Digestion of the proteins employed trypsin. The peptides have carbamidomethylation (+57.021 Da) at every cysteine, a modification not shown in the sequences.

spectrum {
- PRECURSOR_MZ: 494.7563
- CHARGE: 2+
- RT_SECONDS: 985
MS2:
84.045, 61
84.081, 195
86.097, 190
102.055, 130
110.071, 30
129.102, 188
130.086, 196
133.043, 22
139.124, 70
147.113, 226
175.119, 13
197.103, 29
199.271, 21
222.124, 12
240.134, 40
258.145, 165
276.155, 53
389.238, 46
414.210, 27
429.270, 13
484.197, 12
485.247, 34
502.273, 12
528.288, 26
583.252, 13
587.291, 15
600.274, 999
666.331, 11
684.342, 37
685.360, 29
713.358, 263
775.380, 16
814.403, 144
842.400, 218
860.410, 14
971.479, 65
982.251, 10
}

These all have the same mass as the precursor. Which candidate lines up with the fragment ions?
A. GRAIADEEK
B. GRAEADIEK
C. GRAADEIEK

B - GRAEADIEK. b and y ions matched: 5 for A, 9 for B and 7 for C.

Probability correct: 99%
Interpreted peaks:
84.045	immonium E-H2O
84.081	immonium K-NH3
86.097	immonium L/I
102.055	immonium E
129.102	y1-H2O
130.086	y1-NH3
147.113	y1
197.103	b2-NH3
258.145	y2-H2O
276.155	y2
389.238	y3
414.210	b4
485.247	b5
583.252	b6-NH3
600.274	b6
685.360	a7
713.358	b7
775.380	y7
814.403	a8
842.400	b8